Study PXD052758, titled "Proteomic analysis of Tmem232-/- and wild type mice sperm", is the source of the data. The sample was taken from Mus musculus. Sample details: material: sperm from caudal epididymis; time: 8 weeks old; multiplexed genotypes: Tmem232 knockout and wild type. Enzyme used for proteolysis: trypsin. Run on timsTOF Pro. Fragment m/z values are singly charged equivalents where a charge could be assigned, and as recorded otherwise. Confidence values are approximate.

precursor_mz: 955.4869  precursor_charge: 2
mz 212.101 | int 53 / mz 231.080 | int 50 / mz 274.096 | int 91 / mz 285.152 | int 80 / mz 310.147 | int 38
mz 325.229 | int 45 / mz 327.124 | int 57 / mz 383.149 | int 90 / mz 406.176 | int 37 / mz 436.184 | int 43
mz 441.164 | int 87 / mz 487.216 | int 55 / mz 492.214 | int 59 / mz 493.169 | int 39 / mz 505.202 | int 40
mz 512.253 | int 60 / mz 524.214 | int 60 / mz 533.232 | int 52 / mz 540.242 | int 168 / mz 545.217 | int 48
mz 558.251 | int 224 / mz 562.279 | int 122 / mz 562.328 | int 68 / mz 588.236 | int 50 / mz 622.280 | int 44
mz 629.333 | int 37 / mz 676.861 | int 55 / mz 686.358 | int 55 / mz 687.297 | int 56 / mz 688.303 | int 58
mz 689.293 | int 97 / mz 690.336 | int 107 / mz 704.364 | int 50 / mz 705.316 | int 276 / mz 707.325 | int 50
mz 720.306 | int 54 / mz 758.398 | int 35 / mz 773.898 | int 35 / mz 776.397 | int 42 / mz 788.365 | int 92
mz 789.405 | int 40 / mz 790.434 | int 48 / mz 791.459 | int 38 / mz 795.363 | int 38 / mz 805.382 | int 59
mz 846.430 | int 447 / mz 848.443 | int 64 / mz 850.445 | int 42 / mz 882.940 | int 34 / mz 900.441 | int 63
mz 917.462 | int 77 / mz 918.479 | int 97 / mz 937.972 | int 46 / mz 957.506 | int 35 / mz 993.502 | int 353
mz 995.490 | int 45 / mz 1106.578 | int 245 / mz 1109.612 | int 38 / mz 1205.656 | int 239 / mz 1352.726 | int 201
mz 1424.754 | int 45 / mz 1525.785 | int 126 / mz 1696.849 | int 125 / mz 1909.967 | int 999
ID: NVDGTAFVIFGVQDGDKK
Conf.: very strong, 99%
Modifications: none
Share of listed intensity explained: 60%
Backbone bonds with an ion: 10 of 17
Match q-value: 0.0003
Protein's organism: Mus musculus
Identified fragments: 487.216: b5, 540.242: b6-H2O, 558.251: b6, 562.279: y5, 676.861: y12^2, 687.297: b7-H2O, 690.336: y6, 705.316: b7, 789.405: y7, 846.430: y8, 900.441: b9-NH3, 917.462: b9, 993.502: y9, 1106.578: y10, 1205.656: y11, 1352.726: y12, 1696.849: y16, 1909.967: precursor